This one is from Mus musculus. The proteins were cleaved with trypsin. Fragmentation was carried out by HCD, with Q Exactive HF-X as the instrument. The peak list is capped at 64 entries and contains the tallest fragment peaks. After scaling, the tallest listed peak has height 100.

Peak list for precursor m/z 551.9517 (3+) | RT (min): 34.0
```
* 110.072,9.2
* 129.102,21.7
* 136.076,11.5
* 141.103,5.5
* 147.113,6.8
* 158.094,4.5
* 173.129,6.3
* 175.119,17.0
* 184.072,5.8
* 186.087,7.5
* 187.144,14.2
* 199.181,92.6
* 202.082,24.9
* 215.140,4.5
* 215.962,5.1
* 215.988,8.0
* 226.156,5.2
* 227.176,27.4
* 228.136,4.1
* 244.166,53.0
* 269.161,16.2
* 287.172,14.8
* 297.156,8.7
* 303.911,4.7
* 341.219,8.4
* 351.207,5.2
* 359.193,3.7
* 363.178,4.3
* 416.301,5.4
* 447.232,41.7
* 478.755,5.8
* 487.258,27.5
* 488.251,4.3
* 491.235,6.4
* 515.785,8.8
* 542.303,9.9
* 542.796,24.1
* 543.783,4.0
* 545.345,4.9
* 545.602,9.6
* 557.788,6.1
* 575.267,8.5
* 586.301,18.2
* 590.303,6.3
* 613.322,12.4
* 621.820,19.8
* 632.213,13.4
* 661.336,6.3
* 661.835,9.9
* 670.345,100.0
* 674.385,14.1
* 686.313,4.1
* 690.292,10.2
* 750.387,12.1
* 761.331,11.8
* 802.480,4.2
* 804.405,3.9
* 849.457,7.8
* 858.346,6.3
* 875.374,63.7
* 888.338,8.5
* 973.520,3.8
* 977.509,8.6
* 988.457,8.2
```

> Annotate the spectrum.
175.119 [y1] | 613.322 [y5] | 750.387 [y6] | 849.457 [y7] | 977.509 [y8] | 557.788 [y9^2] | 586.301 [y10^2] | 621.820 [y11^2] | 670.345 [y12^2] | 202.082 [b3] | 158.094 [y1-NH3] | 661.835 [y12-NH3^2] | 184.072 [b3-H2O] | 297.156 [b4-H2O] | 363.178 [PAGH internal] | 491.235 [PAGHQ internal] | 590.303 [PAGHQV internal] | 110.072 [Imm-H]

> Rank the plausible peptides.
GGSLPAGHQVHGHMLR [almost certain]

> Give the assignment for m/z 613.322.
At m/z 613.322 the ion is y5, which denotes the last 5 residues (GHMLR), charge 1+.

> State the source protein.
Basement membrane-specific heparan sulfate proteoglycan core protein (Hspg2, Q05793), residues 2186 to 2201.

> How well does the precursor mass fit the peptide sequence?
Computed m/z 551.9512, giving +0.9 ppm error.

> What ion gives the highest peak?
Peak at m/z 670.345, assigned y12^2: the last 12 residues (PAGHQVHGHMLR), charge 2+.